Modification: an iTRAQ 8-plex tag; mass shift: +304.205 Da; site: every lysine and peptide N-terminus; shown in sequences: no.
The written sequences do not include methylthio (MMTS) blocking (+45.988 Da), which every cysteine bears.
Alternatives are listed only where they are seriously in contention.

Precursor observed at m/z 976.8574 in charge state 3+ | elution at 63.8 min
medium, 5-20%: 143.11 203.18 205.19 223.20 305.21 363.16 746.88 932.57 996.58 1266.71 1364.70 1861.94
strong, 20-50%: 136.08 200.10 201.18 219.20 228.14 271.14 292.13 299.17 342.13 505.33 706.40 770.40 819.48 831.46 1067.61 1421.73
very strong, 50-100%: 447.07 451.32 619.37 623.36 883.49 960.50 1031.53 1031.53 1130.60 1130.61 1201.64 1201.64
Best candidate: SINPDEAVAYGAAVQAAILM(ox)GDK
Certainty: confident
Chemical formula: C114[13C]14H210N32[15N]2O41S; Calculated mass: 2927.5524 Da; Mass error: -0.7 ppm; Matched intensity: 64%; Backbone bonds with an ion: 16 of 22; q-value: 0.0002; Order not fixed by the main ion series: S1-I2, P4-D5, A12-V14, Q15-A16, G21-D22
Labelled peaks:
136.08  imm(Y)
200.10  int. QA
228.14  int. IN
271.14  int. QAA
292.13  int. AYG
305.21  whole tag
363.16  int. AYGA
451.32  y(1)+
505.33  b(2)+
619.37  b(3)+
623.36  y(3)+
706.40  y(4)-CH4SO+
770.40  y(4)+
831.46  b(5)+
883.49  y(5)+
932.57  y(6)-CH4SO+
960.50  b(6)+
996.58  y(6)+
1031.53  b(7)+
1067.61  y(7)+
1130.60  b(8)+
1201.64  b(9)+
1266.71  y(9)+
1364.70  b(10)+
1421.73  b(11)+
1861.94  b(16)+

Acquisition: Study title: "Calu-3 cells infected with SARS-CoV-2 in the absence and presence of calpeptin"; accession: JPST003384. Organism(s): Homo sapiens. The sample: strain: Calu-3; material: cells. The digesting enzyme was trypsin. These spectra were measured on TripleTOF 5600.